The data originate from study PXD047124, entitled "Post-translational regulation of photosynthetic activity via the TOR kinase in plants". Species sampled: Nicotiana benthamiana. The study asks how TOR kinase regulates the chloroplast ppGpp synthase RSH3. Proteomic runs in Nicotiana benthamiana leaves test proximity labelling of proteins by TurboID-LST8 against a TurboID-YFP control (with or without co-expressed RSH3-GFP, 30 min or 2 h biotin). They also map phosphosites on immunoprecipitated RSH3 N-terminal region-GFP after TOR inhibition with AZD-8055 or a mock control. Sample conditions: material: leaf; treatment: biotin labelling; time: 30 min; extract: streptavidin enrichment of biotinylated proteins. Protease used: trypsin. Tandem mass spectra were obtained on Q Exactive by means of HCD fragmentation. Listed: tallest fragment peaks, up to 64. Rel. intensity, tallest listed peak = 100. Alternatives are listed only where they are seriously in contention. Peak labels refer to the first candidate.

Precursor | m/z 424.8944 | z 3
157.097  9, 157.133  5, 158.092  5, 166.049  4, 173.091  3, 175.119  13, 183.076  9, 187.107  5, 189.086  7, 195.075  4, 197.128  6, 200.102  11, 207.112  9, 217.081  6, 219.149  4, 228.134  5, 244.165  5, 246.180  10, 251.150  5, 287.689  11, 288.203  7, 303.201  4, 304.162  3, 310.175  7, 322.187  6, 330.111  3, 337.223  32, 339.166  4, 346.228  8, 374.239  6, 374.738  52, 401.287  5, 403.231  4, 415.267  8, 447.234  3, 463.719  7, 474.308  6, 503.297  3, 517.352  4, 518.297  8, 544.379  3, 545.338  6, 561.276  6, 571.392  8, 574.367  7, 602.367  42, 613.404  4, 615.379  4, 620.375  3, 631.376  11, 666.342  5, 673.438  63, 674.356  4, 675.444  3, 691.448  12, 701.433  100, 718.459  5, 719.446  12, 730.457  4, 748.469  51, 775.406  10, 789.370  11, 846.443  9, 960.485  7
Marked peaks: y(2) +YK = 310.175 | y(3) +H = 447.234 | y(4) +N = 561.276 | y(5) +L = 674.356 | y(6) +T = 775.406 | y(7) +A = 846.443 | y(8) +N = 960.485 | b(2) +AQ = 200.102 | b(2)-NH3 = 183.076
Putative IDs:
* AQINATLNHYK (probable)
Modified residues: none | Molecular formula: C56H89N17O17 | Monoisotopic mass: 1271.6622 Da | Precursor error: -0.7 ppm | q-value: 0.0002 | Neutral mass: 1271.661 Da